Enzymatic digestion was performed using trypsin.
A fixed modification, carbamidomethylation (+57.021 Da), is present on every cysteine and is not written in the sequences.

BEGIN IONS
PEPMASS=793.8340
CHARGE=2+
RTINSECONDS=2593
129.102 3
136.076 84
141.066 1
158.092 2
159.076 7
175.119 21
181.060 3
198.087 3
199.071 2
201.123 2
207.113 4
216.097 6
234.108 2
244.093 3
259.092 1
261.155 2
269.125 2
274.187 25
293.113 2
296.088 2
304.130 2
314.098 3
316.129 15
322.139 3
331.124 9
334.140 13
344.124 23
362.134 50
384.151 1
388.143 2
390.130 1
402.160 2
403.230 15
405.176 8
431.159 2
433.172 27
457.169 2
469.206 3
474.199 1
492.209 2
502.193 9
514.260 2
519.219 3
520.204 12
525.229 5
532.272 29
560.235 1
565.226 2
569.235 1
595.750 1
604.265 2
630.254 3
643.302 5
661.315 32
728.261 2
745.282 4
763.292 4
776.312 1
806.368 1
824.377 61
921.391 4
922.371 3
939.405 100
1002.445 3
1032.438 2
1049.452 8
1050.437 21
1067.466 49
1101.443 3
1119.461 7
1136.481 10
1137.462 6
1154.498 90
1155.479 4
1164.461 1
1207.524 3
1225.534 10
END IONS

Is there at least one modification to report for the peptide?
Yes. On the peptide: cyclisation to pyroglutamate on the N-terminus.

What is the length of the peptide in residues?
Residue count: 13.

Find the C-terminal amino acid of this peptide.
Residue: arginine (R).

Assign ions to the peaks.
136.08: immonium Y
141.07: internal AS-H2O
158.09: y1-NH3
159.08: internal AS
175.12: y1
181.06: b2-H2O
198.09: internal SQ-H2O
199.07: b2
216.10: internal SQ
244.09: internal QD
259.09: internal EE
274.19: y2
293.11: internal YE
304.13: internal SYA-H2O
322.14: internal SYA
331.12: internal SQD
334.14: a3
344.12: b3-H2O
362.13: b3
402.16: internal ASQD
403.23: y3
405.18: a4
433.17: b4
492.21: a5
502.19: b5-H2O
514.26: y4-H2O
520.20: b5
525.23: y8-H2O++
532.27: y4
569.24: y9-NH3++
604.27: y10-H2O++
630.25: b6-H2O
643.30: y5-H2O
661.32: y5
745.28: b7-H2O
763.29: b7
806.37: y6-H2O
824.38: y6
921.39: y7-H2O
922.37: y7-NH3
939.41: y7
1049.45: y8-H2O
1050.44: y8-NH3
1067.47: y8
1136.48: y9-H2O
1137.46: y9-NH3
1154.50: y9
1207.52: y10-H2O
1225.53: y10

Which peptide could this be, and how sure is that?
{"[Gln->pyro-Glu]-QSYASQDYEEEVR": "99%"}

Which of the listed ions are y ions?
y1, y2, y3, y4, y5, y6, y7, y8, y9 and y10.

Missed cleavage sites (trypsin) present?
The peptide contains none.